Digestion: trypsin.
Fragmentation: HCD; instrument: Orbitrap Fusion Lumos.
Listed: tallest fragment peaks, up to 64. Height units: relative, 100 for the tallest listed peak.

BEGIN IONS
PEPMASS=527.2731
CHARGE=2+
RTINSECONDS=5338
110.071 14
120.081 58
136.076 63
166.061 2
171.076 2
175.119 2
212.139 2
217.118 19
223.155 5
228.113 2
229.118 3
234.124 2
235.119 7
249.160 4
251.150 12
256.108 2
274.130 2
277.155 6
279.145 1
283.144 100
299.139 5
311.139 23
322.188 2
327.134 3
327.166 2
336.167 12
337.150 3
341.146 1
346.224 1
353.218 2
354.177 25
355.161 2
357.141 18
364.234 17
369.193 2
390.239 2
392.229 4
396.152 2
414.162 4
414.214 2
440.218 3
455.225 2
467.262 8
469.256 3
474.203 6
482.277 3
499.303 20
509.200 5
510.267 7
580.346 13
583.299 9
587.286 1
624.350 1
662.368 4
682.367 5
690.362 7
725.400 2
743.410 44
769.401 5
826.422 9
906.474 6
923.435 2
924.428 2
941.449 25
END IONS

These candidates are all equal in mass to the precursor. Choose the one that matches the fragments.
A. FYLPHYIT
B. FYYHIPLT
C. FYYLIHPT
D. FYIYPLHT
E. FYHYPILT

Candidate C. Matched b and y ions: 3 for A, 5 for B, 9 for C, 5 for D and 3 for E.

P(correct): 99%
Assigned peaks: Imm-H at 110.071, Imm-F at 120.081, Imm-Y at 136.076, y2 at 217.118, internal-IH-28 at 223.155, internal-HP at 235.119, internal-YL-28 at 249.160, internal-IH at 251.150, internal-YL at 277.155, a2 at 283.144, internal-YY-28 at 299.139, b2 at 311.139, internal-YY at 327.134, y3-18 at 336.167, y3 at 354.177, internal-LIH at 364.234, internal-YLI at 390.239, internal-YYL at 440.218, y4 at 467.262, b3 at 474.203, y5 at 580.346, b4 at 587.286, y6-18 at 725.400, y6 at 743.410, y7 at 906.474